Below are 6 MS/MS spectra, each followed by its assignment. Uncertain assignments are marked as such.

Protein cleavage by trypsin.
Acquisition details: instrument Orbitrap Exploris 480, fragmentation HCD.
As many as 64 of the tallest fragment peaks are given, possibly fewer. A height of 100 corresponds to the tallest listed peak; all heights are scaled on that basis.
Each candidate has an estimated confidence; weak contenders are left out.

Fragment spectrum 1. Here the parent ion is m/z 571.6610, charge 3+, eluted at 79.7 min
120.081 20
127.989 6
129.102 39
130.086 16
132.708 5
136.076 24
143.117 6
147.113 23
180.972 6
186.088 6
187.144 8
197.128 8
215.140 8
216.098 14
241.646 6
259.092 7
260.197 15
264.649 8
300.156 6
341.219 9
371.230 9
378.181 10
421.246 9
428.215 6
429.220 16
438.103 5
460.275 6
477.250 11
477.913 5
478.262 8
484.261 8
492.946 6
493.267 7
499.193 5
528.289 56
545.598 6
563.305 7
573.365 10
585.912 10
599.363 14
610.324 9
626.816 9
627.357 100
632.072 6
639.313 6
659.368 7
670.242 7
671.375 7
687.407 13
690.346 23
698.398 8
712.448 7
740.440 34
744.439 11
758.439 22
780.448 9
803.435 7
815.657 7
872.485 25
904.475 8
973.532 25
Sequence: (carb)-RQTVVLTNANLAELK, 85%
Fragment annotation: 129.102 [y1-H2O]; 130.086 [y1-NH3]; 147.113 [y1]; 186.088 [internal NA]; 187.144 [internal LT-CO]; 197.128 [internal LT-H2O]; 215.140 [internal LT]; 216.098 [internal TN]; 260.197 [y2]; 264.649 [b4^2+]; 371.230 [y3-H2O]; 421.246 [b7^2+]; 428.215 [internal NLAE]; 429.220 [b3]; 460.275 [y4]; 528.289 [b4]; 573.365 [y5]; 599.363 [a5]; 610.324 [b5-NH3]; 627.357 [b5]; 687.407 [y6]; 712.448 [a6]; 740.440 [b6]; 758.439 [y7]; 872.485 [y8]; 973.532 [y9]

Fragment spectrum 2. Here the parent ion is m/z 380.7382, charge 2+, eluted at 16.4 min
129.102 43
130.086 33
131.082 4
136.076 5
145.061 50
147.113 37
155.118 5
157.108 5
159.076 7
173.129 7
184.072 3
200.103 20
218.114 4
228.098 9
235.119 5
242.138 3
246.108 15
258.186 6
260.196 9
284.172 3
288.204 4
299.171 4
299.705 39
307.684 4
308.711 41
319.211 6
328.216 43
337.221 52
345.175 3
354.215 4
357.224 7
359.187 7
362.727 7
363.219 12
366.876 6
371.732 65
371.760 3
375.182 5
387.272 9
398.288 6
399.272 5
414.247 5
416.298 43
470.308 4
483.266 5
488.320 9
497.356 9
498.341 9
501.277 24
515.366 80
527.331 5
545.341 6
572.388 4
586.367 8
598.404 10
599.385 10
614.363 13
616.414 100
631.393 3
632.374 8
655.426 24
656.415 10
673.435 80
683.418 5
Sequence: SGTVRLK, 99%
Fragment annotation: 129.102 [y1-H2O]; 130.086 [y1-NH3]; 131.082 [internal GT-CO]; 145.061 [b2]; 147.113 [y1]; 159.076 [internal GT]; 218.114 [a3]; 228.098 [b3-H2O]; 242.138 [b5-H2O^2+]; 246.108 [b3]; 258.186 [y4^2+]; 260.196 [y2]; 299.171 [b6-NH3^2+]; 299.705 [y5-H2O^2+]; 307.684 [b6^2+]; 308.711 [y5^2+]; 328.216 [y6-H2O^2+]; 337.221 [y6^2+]; 345.175 [b4]; 357.224 [internal TVR]; 371.732 [precursor-H2O^2+]; 398.288 [y3-H2O]; 399.272 [y3-NH3]; 414.247 [internal GTVR]; 416.298 [y3]; 470.308 [internal TVRL]; 483.266 [b5-H2O]; 497.356 [y4-H2O]; 498.341 [y4-NH3]; 501.277 [b5]; 515.366 [y4]; 586.367 [a6]; 598.404 [y5-H2O]; 599.385 [y5-NH3]; 614.363 [b6]; 616.414 [y5]; 655.426 [y6-H2O]; 656.415 [y6-NH3]; 673.435 [y6]

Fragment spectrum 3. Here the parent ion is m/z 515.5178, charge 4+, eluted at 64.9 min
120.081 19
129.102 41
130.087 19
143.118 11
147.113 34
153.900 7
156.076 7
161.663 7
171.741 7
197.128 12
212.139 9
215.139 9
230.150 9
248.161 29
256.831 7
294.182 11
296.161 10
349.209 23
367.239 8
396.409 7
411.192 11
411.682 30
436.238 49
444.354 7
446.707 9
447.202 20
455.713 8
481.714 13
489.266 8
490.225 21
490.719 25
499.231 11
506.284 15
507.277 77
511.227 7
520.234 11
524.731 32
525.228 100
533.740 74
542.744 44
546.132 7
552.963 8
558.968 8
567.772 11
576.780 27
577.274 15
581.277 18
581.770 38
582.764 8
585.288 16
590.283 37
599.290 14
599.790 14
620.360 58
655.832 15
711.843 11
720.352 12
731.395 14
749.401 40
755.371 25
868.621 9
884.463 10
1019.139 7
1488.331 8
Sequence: (cam)-QGMKAEHASSLLELASTTK, 50%; alternatively QGMKAEH(cam)ASSLLELASTTK, 10%
The peaks do not settle the modification site.
Fragment annotation under the best match: 129.102 [y1-H2O]; 130.087 [y1-NH3]; 147.113 [y1]; 230.150 [y2-H2O]; 248.161 [y2]; 349.209 [y3]; 411.192 [b7-H2O^2+]; 411.682 [b7-NH3^2+]; 436.238 [y4]; 446.707 [b8-H2O^2+]; 447.202 [b8-NH3^2+]; 455.713 [b8^2+]; 489.266 [y5-H2O]; 490.225 [b9-H2O^2+]; 490.719 [b9-NH3^2+]; 499.231 [b9^2+]; 507.277 [y5]; 533.740 [b10-H2O^2+]; 542.744 [b10^2+]; 590.283 [b11-H2O^2+]; 599.290 [b11^2+]; 599.790 [b11^2+ M+1]; 620.360 [y6]; 655.832 [b12^2+]; 711.843 [b13-NH3^2+]; 720.352 [b13^2+]; 731.395 [y7-H2O]; 749.401 [y7]

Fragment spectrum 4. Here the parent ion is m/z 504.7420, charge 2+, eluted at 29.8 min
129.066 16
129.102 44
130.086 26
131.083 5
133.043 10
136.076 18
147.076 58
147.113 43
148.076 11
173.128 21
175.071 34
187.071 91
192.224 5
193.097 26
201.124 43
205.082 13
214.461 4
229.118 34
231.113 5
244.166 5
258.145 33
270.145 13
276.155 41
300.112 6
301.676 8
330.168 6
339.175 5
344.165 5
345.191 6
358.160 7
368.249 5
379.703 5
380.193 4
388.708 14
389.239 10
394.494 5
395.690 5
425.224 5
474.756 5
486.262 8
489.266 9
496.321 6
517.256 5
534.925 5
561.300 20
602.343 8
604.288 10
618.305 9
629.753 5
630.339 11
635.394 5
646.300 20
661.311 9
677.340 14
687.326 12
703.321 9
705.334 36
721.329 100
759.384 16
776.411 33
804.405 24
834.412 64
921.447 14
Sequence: SSLC(cam)RTVEG, 99%
Fragment annotation: 133.043 [imm. C(cam)]; 147.076 [a2]; 173.128 [internal SL-CO]; 175.071 [b2]; 187.071 [y2-H2O]; 201.124 [internal SL]; 205.082 [y2]; 229.118 [internal VE]; 270.145 [b3-H2O]; 330.168 [internal TVE]; 344.165 [b6-H2O^2+]; 517.256 [internal SLC(cam)R]; 561.300 [y5]; 604.288 [b5]; 677.340 [a6]; 687.326 [b6-H2O]; 703.321 [y6-H2O]; 705.334 [b6]; 721.329 [y6]; 776.411 [a7]; 804.405 [b7]; 834.412 [y7]; 921.447 [y8]

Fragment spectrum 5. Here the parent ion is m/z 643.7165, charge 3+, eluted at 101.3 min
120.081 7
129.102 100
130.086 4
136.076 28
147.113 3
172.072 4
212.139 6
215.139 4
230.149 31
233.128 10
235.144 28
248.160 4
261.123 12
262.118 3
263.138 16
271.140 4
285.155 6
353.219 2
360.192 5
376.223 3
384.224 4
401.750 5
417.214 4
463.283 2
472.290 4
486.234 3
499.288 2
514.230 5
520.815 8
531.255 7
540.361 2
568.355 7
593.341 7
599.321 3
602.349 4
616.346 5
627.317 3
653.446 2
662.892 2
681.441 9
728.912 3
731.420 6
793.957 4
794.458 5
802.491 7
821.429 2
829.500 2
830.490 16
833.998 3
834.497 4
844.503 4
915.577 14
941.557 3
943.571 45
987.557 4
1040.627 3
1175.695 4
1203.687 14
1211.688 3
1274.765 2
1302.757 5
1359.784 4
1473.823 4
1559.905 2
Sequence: VYLAARGVLPYVGNLIT(-h2o)K, 65%
Fragment annotation: 129.102 [y1-H2O]; 130.086 [y1-NH3]; 136.076 [imm. Y]; 147.113 [y1]; 172.072 [internal GN]; 212.139 [y2-H2O]; 230.149 [y2]; 233.128 [internal PY-CO]; 235.144 [a2]; 261.123 [internal PY]; 263.138 [b2]; 271.140 [internal VGN]; 285.155 [internal GNL]; 360.192 [internal PYV]; 376.223 [b3]; 384.224 [internal VGNL]; 417.214 [internal PYVG]; 463.283 [b9-H2O^2+]; 472.290 [b9^2+]; 520.815 [b10^2+]; 531.255 [internal PYVGN]; 593.341 [b11-H2O^2+]; 602.349 [b11^2+]; 731.420 [b7]; 793.957 [b15^2+]; 794.458 [b15^2+ M+1]; 802.491 [a8]; 830.490 [b8]; 833.998 [y16^2+]; 834.497 [y16^2+ M+1]; 915.577 [a9]; 943.571 [b9]; 1040.627 [b10]; 1175.695 [a11]; 1203.687 [b11]; 1274.765 [a12]; 1302.757 [b12]; 1359.784 [b13]; 1473.823 [b14]

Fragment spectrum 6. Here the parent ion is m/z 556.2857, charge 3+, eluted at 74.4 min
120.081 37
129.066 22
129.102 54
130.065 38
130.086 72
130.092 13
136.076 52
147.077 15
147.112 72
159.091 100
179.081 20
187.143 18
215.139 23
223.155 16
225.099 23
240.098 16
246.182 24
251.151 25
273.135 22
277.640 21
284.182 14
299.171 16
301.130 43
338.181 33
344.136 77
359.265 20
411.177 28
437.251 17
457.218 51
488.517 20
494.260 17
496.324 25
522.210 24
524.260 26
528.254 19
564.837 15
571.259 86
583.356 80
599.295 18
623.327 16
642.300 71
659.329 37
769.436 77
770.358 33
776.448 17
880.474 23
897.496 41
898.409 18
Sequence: (carb)-YHINAQQWSHIVK, 85%
Fragment annotation: 129.102 [y1-H2O]; 130.086 [y1-NH3]; 136.076 [imm. Y]; 147.112 [y1]; 159.091 [imm. W]; 179.081 [a1]; 223.155 [internal HI-CO]; 225.099 [internal SH]; 246.182 [y2]; 251.151 [internal HI]; 299.171 [internal INA]; 338.181 [internal SHI]; 344.136 [b2]; 359.265 [y3]; 411.177 [internal WSH]; 437.251 [internal SHIV]; 457.218 [b3]; 496.324 [y4]; 524.260 [internal WSHI]; 571.259 [b4]; 583.356 [y5]; 642.300 [b5]; 769.436 [y6]; 770.358 [b6]; 880.474 [y7-NH3]; 897.496 [y7]; 898.409 [b7]